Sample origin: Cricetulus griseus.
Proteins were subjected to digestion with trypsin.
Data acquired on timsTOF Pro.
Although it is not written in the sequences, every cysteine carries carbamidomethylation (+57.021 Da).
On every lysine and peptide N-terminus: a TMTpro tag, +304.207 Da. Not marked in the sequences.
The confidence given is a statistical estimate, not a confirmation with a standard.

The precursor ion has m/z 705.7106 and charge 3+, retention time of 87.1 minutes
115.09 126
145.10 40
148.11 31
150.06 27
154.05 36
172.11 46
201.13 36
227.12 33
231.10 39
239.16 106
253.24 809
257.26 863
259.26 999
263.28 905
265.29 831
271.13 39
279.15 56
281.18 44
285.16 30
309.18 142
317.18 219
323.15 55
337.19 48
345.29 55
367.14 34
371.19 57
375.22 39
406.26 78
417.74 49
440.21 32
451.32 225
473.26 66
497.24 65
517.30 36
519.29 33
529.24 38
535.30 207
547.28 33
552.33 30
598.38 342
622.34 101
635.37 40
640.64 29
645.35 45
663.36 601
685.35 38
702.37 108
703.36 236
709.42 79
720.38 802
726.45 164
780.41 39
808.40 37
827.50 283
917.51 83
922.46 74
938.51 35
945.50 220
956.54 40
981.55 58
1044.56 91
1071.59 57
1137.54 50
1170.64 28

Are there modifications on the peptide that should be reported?
No, none.

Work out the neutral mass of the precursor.
That works out to 2114.110 Da: (m/z − 1.00728) × 3.

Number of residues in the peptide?
The peptide has 13 residues.

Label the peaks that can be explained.
406.26 b_1, 440.21 PQVD internal, 451.32 y_1, 517.30 b_2-H2O, 535.30 b_2, 598.38 y_2, 635.37 a_3, 645.35 b_3-H2O, 663.36 b_3, 702.37 b_4-H2O, 703.36 b_4-NH3, 709.42 y_3-NH3, 720.38 b_4, 726.45 y_3, 827.50 y_4, 938.51 y_5-H2O, 945.50 b_6, 956.54 y_5, 1044.56 b_7, 1170.64 y_7

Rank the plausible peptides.
TEQGPQVDETQFK (99%)

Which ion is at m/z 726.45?
m/z 726.45, ion y_3, the last 3 residues (QFK), charge 1+.

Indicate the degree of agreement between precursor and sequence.
A theoretical m/z of 705.7120 puts the error at -1.9 ppm.

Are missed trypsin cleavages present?
Missed sites: 0.